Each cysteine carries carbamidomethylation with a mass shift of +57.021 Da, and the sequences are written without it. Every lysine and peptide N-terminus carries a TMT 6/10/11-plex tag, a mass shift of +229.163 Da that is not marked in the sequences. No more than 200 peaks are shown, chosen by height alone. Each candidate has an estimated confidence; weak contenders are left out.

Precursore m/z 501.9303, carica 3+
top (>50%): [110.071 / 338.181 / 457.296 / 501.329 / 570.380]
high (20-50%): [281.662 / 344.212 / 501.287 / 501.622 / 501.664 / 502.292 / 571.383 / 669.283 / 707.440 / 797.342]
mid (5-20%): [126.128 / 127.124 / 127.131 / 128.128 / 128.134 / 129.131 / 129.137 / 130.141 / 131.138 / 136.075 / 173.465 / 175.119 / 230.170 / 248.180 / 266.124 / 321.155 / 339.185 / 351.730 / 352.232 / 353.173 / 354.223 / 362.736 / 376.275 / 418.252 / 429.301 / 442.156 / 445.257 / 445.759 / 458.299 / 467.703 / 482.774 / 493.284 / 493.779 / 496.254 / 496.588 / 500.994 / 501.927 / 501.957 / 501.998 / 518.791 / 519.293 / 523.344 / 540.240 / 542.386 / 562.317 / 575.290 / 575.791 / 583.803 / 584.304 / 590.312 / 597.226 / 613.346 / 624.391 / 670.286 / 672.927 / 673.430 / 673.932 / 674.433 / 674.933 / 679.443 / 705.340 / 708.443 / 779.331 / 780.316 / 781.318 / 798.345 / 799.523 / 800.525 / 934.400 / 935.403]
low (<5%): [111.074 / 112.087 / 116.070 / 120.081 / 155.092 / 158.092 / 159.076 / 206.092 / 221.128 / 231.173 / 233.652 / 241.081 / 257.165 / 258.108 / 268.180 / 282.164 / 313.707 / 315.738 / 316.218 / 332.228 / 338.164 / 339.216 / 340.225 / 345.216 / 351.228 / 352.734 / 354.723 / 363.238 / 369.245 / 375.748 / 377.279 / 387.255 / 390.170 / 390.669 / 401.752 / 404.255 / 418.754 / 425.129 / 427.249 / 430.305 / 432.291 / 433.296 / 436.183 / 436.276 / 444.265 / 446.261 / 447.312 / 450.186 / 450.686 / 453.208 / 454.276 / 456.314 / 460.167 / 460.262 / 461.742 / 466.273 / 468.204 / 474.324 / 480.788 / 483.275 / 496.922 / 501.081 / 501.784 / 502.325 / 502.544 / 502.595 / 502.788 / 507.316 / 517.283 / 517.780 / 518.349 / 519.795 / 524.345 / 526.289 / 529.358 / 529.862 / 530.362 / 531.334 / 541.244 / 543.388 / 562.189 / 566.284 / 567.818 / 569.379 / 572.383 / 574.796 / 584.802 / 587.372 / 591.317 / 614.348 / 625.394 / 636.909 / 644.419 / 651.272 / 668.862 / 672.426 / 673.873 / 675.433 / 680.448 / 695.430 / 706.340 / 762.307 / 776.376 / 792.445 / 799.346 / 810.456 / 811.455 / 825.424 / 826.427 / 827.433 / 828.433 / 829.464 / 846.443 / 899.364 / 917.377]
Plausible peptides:
#1 NLLHQESDYR (confidence 0.99)
Modifications: only the fixed ones
Theoretical neutral mass: 1502.7680 Da
Error: +0.7 ppm
Explained intensity: 57%
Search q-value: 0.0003
From protein: Actin cytoskeleton-regulatory complex protein PAN1 (CTHT_0023240, G0S4R3)
Organism: Chaetomium thermophilum
Order not fixed by the main ion series: none
Peaks accounted for:
y1 175.12
y2 338.18
y3 453.21
y4 540.24
y5 669.28
y6 797.34
y7 934.40
y7^2 467.70
b1 344.21
b2 457.30
b3 570.38
b4 707.44
b4^2 354.22
b5^2 418.25
b6^2 482.77
b7^2 526.29
b8^2 583.80
y1-NH3 158.09
y2-NH3 321.16
y3-NH3 436.18
y5-H2O 651.27
y6-H2O 779.33
y6-NH3 780.32
y6-H2O^2 390.17
y7-NH3 917.38
b7-H2O^2 517.28
b8-H2O^2 574.80
b8-NH3^2 575.29
a1 316.22
a2 429.30
a3 542.39
a4 679.44
parent-NH3^3 496.25
parent^3 501.93
int(QE) 258.11
int(HQ) 266.12
int(QESD) 460.17
Imm-H 110.07
Imm-R-NH3 112.09
Imm-Y 136.08
whole tag 230.17
tag reporter 126.13
tag reporter 127.12
tag reporter 127.13
tag reporter 128.13
tag reporter 128.13
tag reporter 129.13
tag reporter 129.14
tag reporter 130.14
tag reporter 131.14
Imm-H isotope 111.07
whole tag isotope 231.17
y2 isotope 339.19
b1 isotope 345.22
b4^2 isotope 354.72
y6-H2O^2 isotope 390.67
b5^2 isotope 418.75
a2 isotope 430.31
b2 isotope 458.30
y7^2 isotope 468.20
b6^2 isotope 483.28
parent-NH3^3 isotope 496.59
parent-NH3^3 2nd isotope 496.92
b7-H2O^2 isotope 517.78
y4 isotope 541.24
a3 isotope 543.39
b3 isotope 571.38
b3 2nd isotope 572.38
b8-NH3^2 isotope 575.79
b8^2 isotope 584.30
b8^2 2nd isotope 584.80
y5 isotope 670.29
a4 isotope 680.45
b4 isotope 708.44
y6-NH3 isotope 781.32
y6 isotope 798.35
y6 2nd isotope 799.35
y7 isotope 935.40

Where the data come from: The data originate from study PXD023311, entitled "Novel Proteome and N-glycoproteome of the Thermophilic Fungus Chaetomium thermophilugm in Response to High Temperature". Organism(s): Thermochaetoides thermophila. Sample conditions: strain: CGMCC 3.17990; material: mycelium; medium: CCM medium; time: 3 days growth; temperature: 30, 50 and 55 °C mixed in one TMT set; fraction: 13. Cleaved with trypsin. Fragmentation by HCD; spectra measured on Q Exactive Plus.